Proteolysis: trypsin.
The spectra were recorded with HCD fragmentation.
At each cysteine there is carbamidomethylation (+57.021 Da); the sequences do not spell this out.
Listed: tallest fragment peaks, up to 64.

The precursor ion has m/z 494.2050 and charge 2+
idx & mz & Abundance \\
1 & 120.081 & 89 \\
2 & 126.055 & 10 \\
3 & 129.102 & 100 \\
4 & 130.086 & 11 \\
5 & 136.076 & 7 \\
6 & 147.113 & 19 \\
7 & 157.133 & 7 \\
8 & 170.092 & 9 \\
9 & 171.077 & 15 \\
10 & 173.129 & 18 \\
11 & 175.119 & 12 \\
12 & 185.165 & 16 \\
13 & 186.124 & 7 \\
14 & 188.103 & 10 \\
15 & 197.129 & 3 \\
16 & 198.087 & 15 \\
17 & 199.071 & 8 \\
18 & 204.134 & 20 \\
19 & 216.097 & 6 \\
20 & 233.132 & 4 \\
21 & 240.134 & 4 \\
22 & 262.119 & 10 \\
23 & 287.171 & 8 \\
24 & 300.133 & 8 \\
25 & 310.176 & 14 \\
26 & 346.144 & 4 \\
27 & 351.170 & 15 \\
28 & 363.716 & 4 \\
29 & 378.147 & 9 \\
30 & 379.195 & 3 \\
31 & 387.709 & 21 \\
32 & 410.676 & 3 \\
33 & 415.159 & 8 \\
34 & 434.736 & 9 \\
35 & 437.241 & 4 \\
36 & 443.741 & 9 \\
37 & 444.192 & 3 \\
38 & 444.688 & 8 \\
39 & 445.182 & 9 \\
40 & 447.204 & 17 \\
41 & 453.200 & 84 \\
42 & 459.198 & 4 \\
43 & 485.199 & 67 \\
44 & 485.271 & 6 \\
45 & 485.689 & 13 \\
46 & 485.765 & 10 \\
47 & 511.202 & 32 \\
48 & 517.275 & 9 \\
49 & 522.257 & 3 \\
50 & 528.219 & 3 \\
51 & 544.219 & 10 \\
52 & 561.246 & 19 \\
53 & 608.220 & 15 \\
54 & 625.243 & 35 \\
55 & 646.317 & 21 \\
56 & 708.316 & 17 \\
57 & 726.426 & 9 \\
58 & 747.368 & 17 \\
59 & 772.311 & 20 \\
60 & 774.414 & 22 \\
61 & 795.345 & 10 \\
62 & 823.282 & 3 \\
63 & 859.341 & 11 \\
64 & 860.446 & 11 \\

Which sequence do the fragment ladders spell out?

Charge 2+ and m/z 494.2050 put the neutral mass of the precursor at 986.395 Da.

In the y series, reading runs from the C-terminus and begins at water plus a proton (19.018):
y1 147.113: +128.095 = K
y2 204.134: +57.021 = G
y3 351.170: +147.036 = M(+15.99)
y4 511.202: +160.032 = C(+57.02)
y5 625.243: +114.041 = N
y6 772.311: +147.068 = F
y7 859.341: +87.030 = S
From the end of the y ladder to the whole peptide (MH+): 128.06 = Q

The matching peptide is QSFNCM(ox)GK; 986.395 Da is its calculated mass.

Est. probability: 99%
Peaks accounted for:
F immonium: 120.081
y1-H2O: 129.102
y1-NH3: 130.086
y1: 147.113
y2-H2O: 186.124
a2: 188.103
b2-H2O: 198.087
b2-NH3: 199.071
y2: 204.134
b2: 216.097
int FN: 262.119
y3-CH4SO: 287.171
y3: 351.170
y6-NH3²⁺: 378.147
y4-CH4SO: 447.204
b4-H2O: 459.198
parent-H2O²⁺: 485.199
parent-NH3²⁺: 485.689
y4: 511.202
y5-CH4SO: 561.246
y5-NH3: 608.220
y5: 625.243
y6-CH4SO: 708.316
y6: 772.311
y7-CH4SO: 795.345
b7-H2O: 823.282
y7: 859.341